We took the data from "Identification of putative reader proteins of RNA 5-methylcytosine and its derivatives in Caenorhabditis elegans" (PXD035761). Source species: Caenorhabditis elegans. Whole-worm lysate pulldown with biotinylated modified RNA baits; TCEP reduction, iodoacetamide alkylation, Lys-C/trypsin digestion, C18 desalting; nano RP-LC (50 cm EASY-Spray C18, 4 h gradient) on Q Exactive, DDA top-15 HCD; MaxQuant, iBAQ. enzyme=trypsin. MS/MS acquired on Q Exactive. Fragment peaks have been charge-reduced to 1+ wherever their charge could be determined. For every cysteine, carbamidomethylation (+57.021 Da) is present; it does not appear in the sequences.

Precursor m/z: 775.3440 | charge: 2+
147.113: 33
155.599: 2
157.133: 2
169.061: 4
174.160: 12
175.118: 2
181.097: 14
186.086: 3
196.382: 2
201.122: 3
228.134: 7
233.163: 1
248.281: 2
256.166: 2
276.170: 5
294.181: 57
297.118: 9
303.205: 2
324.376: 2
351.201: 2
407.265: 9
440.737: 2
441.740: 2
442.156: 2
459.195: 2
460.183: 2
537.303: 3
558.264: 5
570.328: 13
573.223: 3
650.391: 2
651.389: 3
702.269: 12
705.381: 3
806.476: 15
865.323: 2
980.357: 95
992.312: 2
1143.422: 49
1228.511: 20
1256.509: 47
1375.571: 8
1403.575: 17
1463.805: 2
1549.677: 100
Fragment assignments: 1549.677 precursor+, 980.357 b8+, 294.181 y2+, 1143.422 b9+, 1256.509 b10+, 147.113 y1+, 1228.511 a10+, 1403.575 b11+, 570.328 y4+, 702.269 b6+, 407.265 y3+, 1375.571 a11+, 276.170 y2-H2O+, 169.061 b2-H2O+, 573.223 b5+
Candidate sequences:
- (ac)-GSRDDEYDYLFK: 99%
Chemical formula: C69H96N16O25 | Mass error: +0.1 ppm | Observed mass: 1548.673 Da | Order not shown by the fragments: G1-D5, Y7-D8